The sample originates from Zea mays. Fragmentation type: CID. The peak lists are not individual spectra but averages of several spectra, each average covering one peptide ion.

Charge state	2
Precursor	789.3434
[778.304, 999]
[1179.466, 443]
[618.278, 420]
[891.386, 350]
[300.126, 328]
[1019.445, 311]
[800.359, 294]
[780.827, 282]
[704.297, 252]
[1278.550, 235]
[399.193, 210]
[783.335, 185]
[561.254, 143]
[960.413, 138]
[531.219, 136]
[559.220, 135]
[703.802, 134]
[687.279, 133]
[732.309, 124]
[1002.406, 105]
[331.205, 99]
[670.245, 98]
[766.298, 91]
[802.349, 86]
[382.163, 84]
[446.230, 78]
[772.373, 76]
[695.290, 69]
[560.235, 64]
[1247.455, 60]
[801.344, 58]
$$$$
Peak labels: y3 331.21, y4 446.23, y5 561.25, y6 618.28, y7 778.30, y8 891.39, y9 1019.45, y10 1179.47, y11 1278.55, y12++ 703.80, y13++ 732.31, b3 300.13, b4 399.19, b5 559.22, b6 687.28, b7 800.36, b11 1247.46, y9-NH3 1002.41, y12-NH3++ 695.29, b4-NH3 382.16, b6-NH3 670.25, b7-NH3 783.34, a5 531.22, a7 772.37, parent-NH3++ 780.83
Leading candidate: NGQVC(cam)QIC(cam)GDDVGR (confidence 99%)
Modifications: carbamidomethylation on C5 and carbamidomethylation on C8; Bond coverage: 11 of 13; Order taken from the database: V12-R14